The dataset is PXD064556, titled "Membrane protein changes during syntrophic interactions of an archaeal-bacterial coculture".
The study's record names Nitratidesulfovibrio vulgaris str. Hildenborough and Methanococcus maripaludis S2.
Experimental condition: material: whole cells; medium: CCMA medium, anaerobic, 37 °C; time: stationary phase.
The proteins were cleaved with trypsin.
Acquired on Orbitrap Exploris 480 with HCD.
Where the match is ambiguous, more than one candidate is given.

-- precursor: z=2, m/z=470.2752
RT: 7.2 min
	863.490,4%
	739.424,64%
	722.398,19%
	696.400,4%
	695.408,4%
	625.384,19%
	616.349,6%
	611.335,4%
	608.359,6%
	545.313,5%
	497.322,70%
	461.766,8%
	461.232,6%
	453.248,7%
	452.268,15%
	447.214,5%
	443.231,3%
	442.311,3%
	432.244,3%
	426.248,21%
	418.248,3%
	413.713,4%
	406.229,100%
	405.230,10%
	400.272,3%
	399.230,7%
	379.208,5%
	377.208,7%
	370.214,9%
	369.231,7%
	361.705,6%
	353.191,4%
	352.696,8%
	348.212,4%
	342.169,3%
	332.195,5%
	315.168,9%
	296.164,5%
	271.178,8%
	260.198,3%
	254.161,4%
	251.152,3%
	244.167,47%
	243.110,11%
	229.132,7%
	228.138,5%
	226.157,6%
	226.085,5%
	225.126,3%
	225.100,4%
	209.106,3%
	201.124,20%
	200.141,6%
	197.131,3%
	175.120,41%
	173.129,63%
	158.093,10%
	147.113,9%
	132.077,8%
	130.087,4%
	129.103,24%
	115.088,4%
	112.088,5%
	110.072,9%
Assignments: y1 at 147.113 | y2 at 244.167 | y3 at 400.272 | y4 at 497.322 | y5 at 625.384 | y6 at 739.424 | y6 2+ at 370.214 | b2 at 201.124 | b3 at 315.168 | b4 at 443.231 | y1-H2O at 129.103 | y1-NH3 at 130.087 | y2-H2O at 226.157 | y5-NH3 at 608.359 | y6-NH3 at 722.398 | y6-NH3 2+ at 361.705 | y7-NH3 2+ at 418.248 | a2 at 173.129 | parent-NH3 2+ at 461.766 | LN-CO internal at 200.141 | LN internal at 228.138 | NQ internal at 243.110 | PR internal at 254.161 | LNQP internal at 453.248 | immonium R-NH3 at 112.088
Peptide call: SLNQPRPK - 99%
PTMs: none
Monoisotopic mass: 938.5298 Da
Backbone bonds with an ion: 6 of 7
From protein: Replicative DNA helicase (dnaB, Q72DH0)
Protein positions: 2-9
Taxon: Nitratidesulfovibrio vulgaris
Measured neutral mass: 938.536 Da